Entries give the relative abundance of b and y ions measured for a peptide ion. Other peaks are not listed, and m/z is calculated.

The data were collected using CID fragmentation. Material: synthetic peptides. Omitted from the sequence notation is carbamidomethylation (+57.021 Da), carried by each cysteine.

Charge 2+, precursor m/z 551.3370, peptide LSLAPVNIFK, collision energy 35
201.123[9] = b2, 294.181[3] = y2, 314.207[10] = b3
359.218[13] = y6(2+), 385.245[37] = b4, 451.279[17] = y8(2+)
494.795[3] = y9(2+), 521.308[1] = y4, 620.377[1] = y5
717.429[100] = y6, 788.466[32] = y7, 808.493[2] = b8
901.551[29] = y8, 955.561[1] = b9, 988.583[4] = y9

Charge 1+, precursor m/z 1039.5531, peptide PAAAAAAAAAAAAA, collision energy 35
453.246[2] = b6, 524.283[3] = b7, 595.320[7] = b8
666.357[14] = b9, 737.394[27] = b10, 808.431[50] = b11
879.468[82] = b12, 950.505[100] = b13

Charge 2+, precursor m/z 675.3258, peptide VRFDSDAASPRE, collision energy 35
256.177[5] = b2, 304.162[1] = y2, 315.664[2] = y6(2+)
396.188[1] = b7(2+), 401.214[7] = y3, 403.245[2] = b3
475.222[1] = b9(2+), 488.246[7] = y4, 518.272[49] = b4
523.749[1] = b10(2+), 547.741[8] = y10(2+), 559.283[8] = y5
601.799[28] = b11(2+), 605.304[3] = b5, 625.792[3] = y11(2+)
630.321[100] = y6, 720.331[80] = b6, 745.348[5] = y7
791.368[5] = b7, 832.380[44] = y8, 862.405[11] = b8
947.406[8] = y9, 949.437[18] = b9, 1094.475[19] = y10
1202.591[2] = b11

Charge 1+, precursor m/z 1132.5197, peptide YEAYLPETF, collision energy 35
364.150[4] = b3, 493.229[100] = y4, 527.214[2] = b4
606.313[16] = y5, 640.298[22] = b5, 737.350[2] = b6
769.377[5] = y6, 840.414[4] = y7, 866.393[8] = b7
967.441[28] = b8

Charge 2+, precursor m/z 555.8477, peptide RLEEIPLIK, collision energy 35
260.197[16] = y2, 270.192[2] = b2, 321.184[1] = b5(2+)
369.711[18] = b6(2+), 373.281[1] = y3, 399.235[5] = b3
426.253[3] = b7(2+), 470.334[29] = y4, 482.795[2] = b8(2+)
528.278[25] = b4, 583.418[15] = y5, 641.362[57] = b5
712.460[5] = y6, 738.414[2] = b6, 841.503[1] = y7
851.499[100] = b7, 954.587[4] = y8, 964.583[77] = b8